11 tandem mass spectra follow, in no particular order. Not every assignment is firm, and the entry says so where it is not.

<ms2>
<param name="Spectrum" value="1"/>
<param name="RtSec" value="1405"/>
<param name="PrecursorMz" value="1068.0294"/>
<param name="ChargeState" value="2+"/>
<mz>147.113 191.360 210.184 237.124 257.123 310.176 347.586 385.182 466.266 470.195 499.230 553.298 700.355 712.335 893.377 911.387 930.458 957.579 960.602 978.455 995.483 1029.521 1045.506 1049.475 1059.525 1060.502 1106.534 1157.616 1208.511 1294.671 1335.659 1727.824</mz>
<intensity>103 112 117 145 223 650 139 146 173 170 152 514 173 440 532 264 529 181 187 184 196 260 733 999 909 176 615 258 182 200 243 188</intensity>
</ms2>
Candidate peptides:
* [Carbamidomethyl]-AQQNNVEHKVETFSGVYK | 0.75
Peak identities: y1 (147.113) | b2 (257.123) | y2 (310.176) | b3 (385.182) | y4 (466.266) | b4 (499.230) | y5 (553.298) | y6 (700.355) | b6 (712.335) | y8 (930.458) | b8 (978.455) | y17-NH3++ (995.483) | y9 (1029.521) | p-NH3++ (1059.525) | b9 (1106.534) | y10 (1157.616) | y11 (1294.671)

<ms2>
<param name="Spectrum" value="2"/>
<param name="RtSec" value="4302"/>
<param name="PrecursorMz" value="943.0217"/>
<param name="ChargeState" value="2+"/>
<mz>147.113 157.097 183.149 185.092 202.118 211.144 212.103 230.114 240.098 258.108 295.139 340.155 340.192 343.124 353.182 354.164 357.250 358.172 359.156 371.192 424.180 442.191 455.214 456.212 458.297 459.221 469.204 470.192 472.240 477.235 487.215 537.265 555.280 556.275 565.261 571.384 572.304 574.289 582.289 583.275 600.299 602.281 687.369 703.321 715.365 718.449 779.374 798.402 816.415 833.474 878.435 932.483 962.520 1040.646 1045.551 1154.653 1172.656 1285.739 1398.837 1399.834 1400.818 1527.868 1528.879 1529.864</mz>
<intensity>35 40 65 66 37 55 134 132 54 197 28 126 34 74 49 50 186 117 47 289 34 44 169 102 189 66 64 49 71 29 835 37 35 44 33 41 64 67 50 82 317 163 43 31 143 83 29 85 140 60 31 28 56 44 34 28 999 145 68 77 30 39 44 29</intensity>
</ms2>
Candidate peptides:
* [Carbamidomethyl]-ATQELIPIEDFITPLK | 0.60
Peak identities: y1 (147.113) | internal-IP-CO (183.149) | a2 (202.118) | internal-IP (211.144) | b2-H2O (212.103) | b2 (230.114) | internal-QE-H2O (240.098) | internal-QE (258.108) | internal-QEL-H2O (353.182) | y3 (357.250) | b3 (358.172) | internal-TQE (359.156) | internal-QEL (371.192) | internal-PIED (455.214) | y4 (458.297) | a4 (459.221) | b4-H2O (469.204) | b4-NH3 (470.192) | internal-TQEL (472.240) | internal-DFIT (477.235) | b4 (487.215) | y5 (571.384) | a5 (572.304) | b5-H2O (582.289) | b5-NH3 (583.275) | b5 (600.299) | internal-PIEDF (602.281) | internal-PIEDFI (715.365) | y6 (718.449) | y7 (833.474) | y8 (962.520) | y10-H2O (1154.653) | y10 (1172.656) | y11 (1285.739) | y12 (1398.837) | y12 M+1 (1399.834) | y13 (1527.868) | y13 M+1 (1528.879)

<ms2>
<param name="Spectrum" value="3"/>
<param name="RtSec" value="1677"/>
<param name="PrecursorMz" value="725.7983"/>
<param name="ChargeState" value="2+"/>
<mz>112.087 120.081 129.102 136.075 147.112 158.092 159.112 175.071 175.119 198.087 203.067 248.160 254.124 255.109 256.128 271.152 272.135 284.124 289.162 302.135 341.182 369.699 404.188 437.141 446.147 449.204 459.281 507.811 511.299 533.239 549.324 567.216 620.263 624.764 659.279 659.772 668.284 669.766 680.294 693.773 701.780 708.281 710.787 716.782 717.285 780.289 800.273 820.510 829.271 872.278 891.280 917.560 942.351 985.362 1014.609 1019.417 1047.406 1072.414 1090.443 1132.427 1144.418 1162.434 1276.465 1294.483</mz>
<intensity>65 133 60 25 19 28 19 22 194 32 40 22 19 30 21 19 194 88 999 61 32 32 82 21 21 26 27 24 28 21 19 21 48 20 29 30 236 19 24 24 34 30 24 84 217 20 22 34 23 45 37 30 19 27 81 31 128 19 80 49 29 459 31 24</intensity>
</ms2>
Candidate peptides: none found

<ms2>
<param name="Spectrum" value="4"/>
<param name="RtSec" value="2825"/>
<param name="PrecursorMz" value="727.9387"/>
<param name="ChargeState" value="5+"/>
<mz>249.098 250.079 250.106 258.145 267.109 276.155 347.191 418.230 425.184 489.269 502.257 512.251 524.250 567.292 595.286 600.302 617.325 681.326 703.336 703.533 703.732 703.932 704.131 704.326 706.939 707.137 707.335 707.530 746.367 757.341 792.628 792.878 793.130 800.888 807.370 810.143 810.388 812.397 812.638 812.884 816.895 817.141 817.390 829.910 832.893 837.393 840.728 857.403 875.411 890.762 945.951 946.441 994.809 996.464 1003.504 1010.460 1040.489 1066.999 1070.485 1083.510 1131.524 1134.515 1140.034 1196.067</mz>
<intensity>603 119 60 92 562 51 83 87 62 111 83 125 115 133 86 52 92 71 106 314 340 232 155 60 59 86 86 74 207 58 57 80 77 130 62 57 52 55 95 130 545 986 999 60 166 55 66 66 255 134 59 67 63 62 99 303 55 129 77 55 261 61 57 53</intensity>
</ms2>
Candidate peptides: no peptide assigned

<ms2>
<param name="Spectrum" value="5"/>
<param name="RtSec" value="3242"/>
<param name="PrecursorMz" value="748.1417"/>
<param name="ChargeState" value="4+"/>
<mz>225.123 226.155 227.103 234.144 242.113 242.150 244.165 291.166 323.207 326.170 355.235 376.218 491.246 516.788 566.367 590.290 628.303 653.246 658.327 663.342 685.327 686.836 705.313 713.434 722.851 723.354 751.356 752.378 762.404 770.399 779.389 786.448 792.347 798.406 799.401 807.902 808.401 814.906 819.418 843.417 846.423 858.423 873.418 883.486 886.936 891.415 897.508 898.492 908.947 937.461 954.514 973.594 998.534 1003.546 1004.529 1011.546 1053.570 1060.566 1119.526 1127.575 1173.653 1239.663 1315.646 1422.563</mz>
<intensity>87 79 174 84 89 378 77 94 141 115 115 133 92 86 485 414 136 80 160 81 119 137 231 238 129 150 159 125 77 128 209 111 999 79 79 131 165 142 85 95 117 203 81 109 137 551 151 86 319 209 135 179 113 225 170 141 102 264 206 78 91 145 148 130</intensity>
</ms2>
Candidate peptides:
* LQLVK[Carbamidomethyl]EEYITSALESTEEKLHDAASK | 0.35
* LQLVKE[Carbamidomethyl]EYITSALESTEEKLHDAASK | 0.20
* LQLVKEE[Carbamidomethyl]YITSALESTEEKLHDAASK | 0.20
The peaks do not settle the modification site.
Peak identities for the first candidate: b2-NH3 (225.123) | y2 (234.144) | b2 (242.150) | b3 (355.235) | y4 (376.218) | y5 (491.246) | y6 (628.303) | y12++ (658.327) | y13++ (722.851) | y13++ M+1 (723.354) | y14++ (779.389) | y15++ (814.906) | y16++ (858.423) | b7 (897.508) | y17++ (908.947) | y9 (998.534) | b8 (1060.566) | y10 (1127.575) | b9 (1173.653) | y12 (1315.646)

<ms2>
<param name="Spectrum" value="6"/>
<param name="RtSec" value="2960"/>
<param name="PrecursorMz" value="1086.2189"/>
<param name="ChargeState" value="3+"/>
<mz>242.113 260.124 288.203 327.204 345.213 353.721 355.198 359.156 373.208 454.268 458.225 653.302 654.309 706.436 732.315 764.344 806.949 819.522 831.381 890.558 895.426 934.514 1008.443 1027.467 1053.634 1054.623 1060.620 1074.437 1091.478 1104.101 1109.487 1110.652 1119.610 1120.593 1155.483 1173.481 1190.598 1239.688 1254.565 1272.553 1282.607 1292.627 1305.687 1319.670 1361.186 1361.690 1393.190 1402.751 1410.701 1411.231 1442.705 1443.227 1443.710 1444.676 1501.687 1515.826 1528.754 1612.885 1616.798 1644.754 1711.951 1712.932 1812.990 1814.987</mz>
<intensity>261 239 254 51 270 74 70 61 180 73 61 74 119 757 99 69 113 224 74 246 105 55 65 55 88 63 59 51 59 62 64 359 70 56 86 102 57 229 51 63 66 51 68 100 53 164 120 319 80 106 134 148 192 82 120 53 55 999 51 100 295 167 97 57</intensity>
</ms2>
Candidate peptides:
* TTGIVM[Oxidation]DSGD[Carbamidomethyl]GVTHTVPIYEGYALPHAILR | 0.25
* TTGIVM[Oxidation]D[Carbamidomethyl]SGDGVTHTVPIYEGYALPHAILR | 0.25
* TTGIVM[Oxidation]DSGDGVTH[Carbamidomethyl]TVPIYEGYALPHAILR | 0.20
The peaks do not settle the modification site.
Peak identities for the first candidate: b3-H2O (242.113) | b3 (260.124) | y2 (288.203) | y6-NH3++ (345.213) | y6++ (353.721) | b4-H2O (355.198) | b4 (373.208) | b5-H2O (454.268) | y6 (706.436) | b15-H2O++ (764.344) | y14++ (806.949) | y7 (819.522) | y8 (890.558) | y9 (1053.634) | y20++ (1104.101) | y10 (1110.652) | y11 (1239.688) | y24++ (1319.670) | y25-CH4SO++ (1361.186) | y25-CH4SO++ M+1 (1361.690) | y25++ (1393.190) | y12 (1402.751) | y26++ (1442.705) | y13 (1515.826) | y14 (1612.885) | b16 (1644.754) | y15 (1711.951) | y16 (1812.990)

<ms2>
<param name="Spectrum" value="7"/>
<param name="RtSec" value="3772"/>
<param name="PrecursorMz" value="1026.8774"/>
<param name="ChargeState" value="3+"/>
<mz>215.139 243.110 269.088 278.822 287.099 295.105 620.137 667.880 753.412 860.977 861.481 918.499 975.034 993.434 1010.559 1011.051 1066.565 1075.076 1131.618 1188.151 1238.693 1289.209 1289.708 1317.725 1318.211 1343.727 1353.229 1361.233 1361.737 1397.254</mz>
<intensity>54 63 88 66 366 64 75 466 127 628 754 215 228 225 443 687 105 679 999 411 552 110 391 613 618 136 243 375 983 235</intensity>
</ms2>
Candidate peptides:
* DGNASGTTLLEALDC[Carbamidomethyl]ILPPTRPTDK[Carbamidomethyl]PLR | 0.25
* DGNASGTTLLEALDC[Carbamidomethyl]ILPPTRPTD[Carbamidomethyl]KPLR | 0.10
The peaks do not settle the modification site.
Peak identities for the first candidate: internal-TL (215.139) | internal-GNA (243.110) | b3-H2O (269.088) | b3 (287.099) | y11++ (667.880) | y14++ (860.977) | y14++ M+1 (861.481) | y15++ (918.499) | y16++ (975.034) | y17++ (1010.559) | y18-NH3++ (1066.565) | y18++ (1075.076) | y19++ (1131.618) | y20++ (1188.151) | y21++ (1238.693) | y22++ (1289.209) | y23++ (1317.725) | y24++ (1361.233) | y24++ M+1 (1361.737)

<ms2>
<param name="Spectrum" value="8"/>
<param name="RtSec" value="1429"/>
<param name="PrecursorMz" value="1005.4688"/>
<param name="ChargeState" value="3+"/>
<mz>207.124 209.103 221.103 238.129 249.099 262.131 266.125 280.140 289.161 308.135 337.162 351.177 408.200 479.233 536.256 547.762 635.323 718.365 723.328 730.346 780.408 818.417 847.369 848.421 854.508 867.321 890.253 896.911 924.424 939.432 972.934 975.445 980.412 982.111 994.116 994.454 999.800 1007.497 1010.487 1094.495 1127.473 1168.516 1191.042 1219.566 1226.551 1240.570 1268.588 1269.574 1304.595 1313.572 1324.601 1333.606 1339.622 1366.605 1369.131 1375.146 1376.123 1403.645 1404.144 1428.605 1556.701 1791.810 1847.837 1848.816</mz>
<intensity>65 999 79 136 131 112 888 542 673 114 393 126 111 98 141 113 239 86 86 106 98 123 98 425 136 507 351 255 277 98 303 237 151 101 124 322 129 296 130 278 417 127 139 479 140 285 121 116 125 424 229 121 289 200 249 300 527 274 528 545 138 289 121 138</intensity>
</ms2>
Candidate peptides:
* [Carbamidomethyl]-AHAAQVTC[Carbamidomethyl]VAASPHKDSVFLSC[Carbamidomethyl]SEDNR | 0.55
* AH[Carbamidomethyl]AAQVTC[Carbamidomethyl]VAASPHKDSVFLSC[Carbamidomethyl]SEDNR | 0.15
The peaks do not settle the modification site.
Peak identities for the first candidate: a2 (238.129) | b2 (266.125) | internal-HAA (280.140) | y2 (289.161) | b3 (337.162) | b4 (408.200) | b5 (536.256) | b6 (635.323) | b7-H2O (718.365) | y14++ (847.369) | y7 (867.321) | y16++ (939.432) | y8 (980.412) | p-NH3+++ (999.800) | y9 (1127.473) | y10 (1226.551) | b13-NH3 (1304.595) | y11 (1313.572) | y24++ (1339.622) | y25-NH3++ (1366.605) | y25++ (1375.146) | y12 (1428.605) | y13 (1556.701)

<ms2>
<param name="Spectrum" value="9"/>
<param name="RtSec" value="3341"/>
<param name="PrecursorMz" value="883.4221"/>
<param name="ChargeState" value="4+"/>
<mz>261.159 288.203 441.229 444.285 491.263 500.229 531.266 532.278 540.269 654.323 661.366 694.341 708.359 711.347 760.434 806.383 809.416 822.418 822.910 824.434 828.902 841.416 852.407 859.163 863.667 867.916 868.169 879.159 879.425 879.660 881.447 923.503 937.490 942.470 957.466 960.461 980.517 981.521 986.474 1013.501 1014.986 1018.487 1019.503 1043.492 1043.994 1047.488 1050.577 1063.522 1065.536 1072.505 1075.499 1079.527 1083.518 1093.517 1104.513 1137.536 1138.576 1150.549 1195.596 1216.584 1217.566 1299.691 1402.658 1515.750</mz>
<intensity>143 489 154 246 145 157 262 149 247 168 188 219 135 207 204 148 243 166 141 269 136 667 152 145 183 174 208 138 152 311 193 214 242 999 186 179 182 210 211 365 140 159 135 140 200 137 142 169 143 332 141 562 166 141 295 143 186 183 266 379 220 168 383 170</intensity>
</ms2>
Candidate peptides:
* [Carbamidomethyl]-YPIEHGIITNWDDM[Oxidation]EKIWHHTFYNELR | 0.45
* YPIEH[Carbamidomethyl]GIITNWDDM[Oxidation]EKIWHHTFYNELR | 0.15
* YPIE[Carbamidomethyl]HGIITNWDDM[Oxidation]EKIWHHTFYNELR | 0.05
The peaks do not settle the modification site.
Peak identities for the first candidate: y2 (288.203) | y8-H2O++ (531.266) | b9-H2O++ (532.278) | y8++ (540.269) | y5 (694.341) | b13++ (806.383) | y12++ (822.418) | y6 (841.416) | p-NH3++++ (879.159) | y7 (942.470) | y14++ (960.461) | b8 (980.517) | b8 M+1 (981.521) | y16-CH4SO++ (1043.492) | y16-CH4SO++ M+1 (1043.994) | y16++ (1075.499) | y8 (1079.527) | b10 (1195.596) | y9 (1216.584) | b19-H2O++ (1217.566) | y10 (1402.658) | y11 (1515.750)

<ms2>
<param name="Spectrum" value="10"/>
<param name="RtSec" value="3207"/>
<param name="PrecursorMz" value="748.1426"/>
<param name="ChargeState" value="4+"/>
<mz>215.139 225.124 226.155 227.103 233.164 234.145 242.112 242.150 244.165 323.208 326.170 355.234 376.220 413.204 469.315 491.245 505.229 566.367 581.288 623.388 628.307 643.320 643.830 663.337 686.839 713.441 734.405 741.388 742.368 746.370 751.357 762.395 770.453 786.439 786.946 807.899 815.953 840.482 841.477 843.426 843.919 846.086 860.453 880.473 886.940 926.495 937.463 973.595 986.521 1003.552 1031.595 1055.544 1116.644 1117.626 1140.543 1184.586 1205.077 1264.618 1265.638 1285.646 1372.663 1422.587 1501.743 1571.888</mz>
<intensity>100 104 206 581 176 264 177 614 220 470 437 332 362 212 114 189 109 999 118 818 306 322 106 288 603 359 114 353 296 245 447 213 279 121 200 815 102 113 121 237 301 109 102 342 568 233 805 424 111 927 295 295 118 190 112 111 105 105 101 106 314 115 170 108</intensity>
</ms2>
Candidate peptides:
* LQLVKEEYITSALESTEEK[Carbamidomethyl]LHDAASK | 0.80
* LQLVKEEYITSALESTEE[Carbamidomethyl]KLHDAASK | 0.10
The peaks do not settle the modification site.
Source protein: Kinesin-like protein KIF11 (KIF11, P52732)
Peak identities for the first candidate: internal-IT (215.139) | b2-NH3 (225.124) | y2 (234.145) | b2 (242.150) | b3 (355.234) | y4 (376.220) | internal-QLVK (469.315) | y5 (491.245) | y6 (628.307) | y11++ (643.320) | y12++ (686.839) | y7 (741.388) | y13-H2O++ (742.368) | y13++ (751.357) | y14++ (807.899) | b7 (840.482) | y15++ (843.426) | y22+++ (846.086) | y16++ (886.940) | y8 (926.495) | y17++ (937.463) | b8-NH3 (986.521) | b8 (1003.552) | y9 (1055.544) | b9 (1116.644) | y10 (1184.586) | y11 (1285.646) | y12 (1372.663) | y13 (1501.743)

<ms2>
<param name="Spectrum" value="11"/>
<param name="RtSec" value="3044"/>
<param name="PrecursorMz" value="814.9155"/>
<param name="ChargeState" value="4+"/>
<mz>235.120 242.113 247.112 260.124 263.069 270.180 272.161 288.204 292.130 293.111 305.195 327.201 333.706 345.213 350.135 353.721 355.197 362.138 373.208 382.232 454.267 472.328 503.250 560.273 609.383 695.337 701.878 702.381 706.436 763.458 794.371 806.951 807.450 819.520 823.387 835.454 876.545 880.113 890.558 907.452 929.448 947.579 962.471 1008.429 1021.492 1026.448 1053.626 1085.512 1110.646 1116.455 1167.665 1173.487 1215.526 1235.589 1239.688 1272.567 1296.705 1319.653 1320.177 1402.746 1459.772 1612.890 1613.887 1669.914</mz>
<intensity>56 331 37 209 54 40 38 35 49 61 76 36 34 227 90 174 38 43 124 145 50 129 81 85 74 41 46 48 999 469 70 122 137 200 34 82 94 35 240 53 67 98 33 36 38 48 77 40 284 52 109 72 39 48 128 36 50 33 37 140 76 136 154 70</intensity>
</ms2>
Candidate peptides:
* TTGIVM[Oxidation]DSGDGVTH[Carbamidomethyl]TVPIYEGYALPHAILR | 0.20
* TTGIVM[Oxidation]D[Carbamidomethyl]SGDGVTHTVPIYEGYALPHAILR | 0.05
* TTGIVM[Oxidation]DSGD[Carbamidomethyl]GVTHTVPIYEGYALPHAILR | 0.05
The peaks do not settle the modification site.
Peak identities for the first candidate: internal-PH (235.120) | b3-H2O (242.113) | internal-VM[Oxidation] (247.112) | b3 (260.124) | internal-M[Oxidation]D (263.069) | internal-GIV (270.180) | internal-TGI (272.161) | y2 (288.204) | internal-GYA (292.130) | internal-YE (293.111) | y5++ (305.195) | y6-NH3++ (345.213) | internal-YEG (350.135) | y6++ (353.721) | b4-H2O (355.197) | internal-VM[Oxidation]D (362.138) | b4 (373.208) | b5-H2O (454.267) | y4 (472.328) | internal-PIYE (503.250) | internal-PIYEG (560.273) | y5 (609.383) | y12++ (701.878) | y12++ M+1 (702.381) | y6 (706.436) | y14++ (806.951) | y14++ M+1 (807.450) | y7 (819.520) | y24+++ (880.113) | y8 (890.558) | y9 (1053.626) | b12-CH4SO (1085.512) | y10 (1110.646) | y11 (1239.688) | y24++ (1319.653) | y12 (1402.746) | y14 (1612.890) | y14 M+1 (1613.887)

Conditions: Sample source (organism): Homo sapiens. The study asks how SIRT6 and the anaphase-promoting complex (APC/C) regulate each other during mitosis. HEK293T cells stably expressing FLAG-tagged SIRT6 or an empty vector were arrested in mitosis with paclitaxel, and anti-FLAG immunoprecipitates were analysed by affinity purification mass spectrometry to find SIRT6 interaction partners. Sample details: strain: HEK293T; material: cells; treatment: paclitaxel (mitotic arrest); time: mitosis; medium: DMEM with 10% fetal bovine serum; extract: anti-FLAG immunoprecipitation, in-gel digest. The digestion used trypsin. The spectra come from Q Exactive HF, and fragmentation was by HCD.